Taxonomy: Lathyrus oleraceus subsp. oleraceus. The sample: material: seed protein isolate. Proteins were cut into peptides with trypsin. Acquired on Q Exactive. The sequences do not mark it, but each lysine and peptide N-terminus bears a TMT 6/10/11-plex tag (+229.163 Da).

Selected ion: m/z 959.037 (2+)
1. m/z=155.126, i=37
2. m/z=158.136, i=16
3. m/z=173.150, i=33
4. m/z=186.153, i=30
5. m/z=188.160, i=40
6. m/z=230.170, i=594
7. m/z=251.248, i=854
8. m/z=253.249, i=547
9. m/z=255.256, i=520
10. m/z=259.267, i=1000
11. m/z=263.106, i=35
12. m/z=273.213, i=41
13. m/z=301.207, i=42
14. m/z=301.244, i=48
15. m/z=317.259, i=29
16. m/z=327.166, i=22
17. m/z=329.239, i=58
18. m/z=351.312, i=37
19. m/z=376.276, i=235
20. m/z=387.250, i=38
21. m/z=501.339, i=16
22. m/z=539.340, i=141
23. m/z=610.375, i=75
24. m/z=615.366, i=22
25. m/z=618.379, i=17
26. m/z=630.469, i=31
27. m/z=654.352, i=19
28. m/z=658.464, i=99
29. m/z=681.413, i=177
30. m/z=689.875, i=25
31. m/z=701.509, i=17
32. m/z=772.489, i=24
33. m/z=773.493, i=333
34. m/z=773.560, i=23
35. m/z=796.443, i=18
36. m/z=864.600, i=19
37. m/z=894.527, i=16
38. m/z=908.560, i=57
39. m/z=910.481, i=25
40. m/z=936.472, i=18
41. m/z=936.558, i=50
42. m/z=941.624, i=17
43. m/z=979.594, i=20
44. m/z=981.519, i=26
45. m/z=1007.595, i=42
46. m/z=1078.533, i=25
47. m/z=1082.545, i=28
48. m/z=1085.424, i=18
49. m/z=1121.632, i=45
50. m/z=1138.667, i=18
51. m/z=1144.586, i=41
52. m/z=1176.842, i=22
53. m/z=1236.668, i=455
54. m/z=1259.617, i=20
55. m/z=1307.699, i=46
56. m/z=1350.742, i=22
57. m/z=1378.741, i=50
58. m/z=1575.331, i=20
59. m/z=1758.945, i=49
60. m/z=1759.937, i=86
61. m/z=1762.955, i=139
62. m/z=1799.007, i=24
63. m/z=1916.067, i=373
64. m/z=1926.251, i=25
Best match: AKDYANDAAYK, firm
PTMs: only the fixed ones
Chemical formula: C78[13C]12H140N17[15N]3O25
Intensity explained: 38%
Bond coverage: 10 of 10
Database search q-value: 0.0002
Source protein: Uncharacterized protein (KIW84_040763, A0A9D5AKI1)
Location: 370-380
Precursor neutral mass: 1916.059 Da
Annotated peaks: 230.170: tag ion; 1236.668: b(7); 773.493: b(3); 376.276: y(1); 681.413: y(4); 539.340: y(2); 658.464: b(2); 610.375: y(3); 908.560: a(4); 1378.741: b(9); 936.558: b(4); 1307.699: b(8); 1121.632: b(6); 1007.595: b(5); 301.207: b(1); 1144.586: y(8); 273.213: a(1); 630.469: a(2); 981.519: y(7); 910.481: y(6); 689.875: b(9)++; 1350.742: a(9); 1259.617: y(9); 979.594: a(5); 654.352: b(8)++; 796.443: y(5)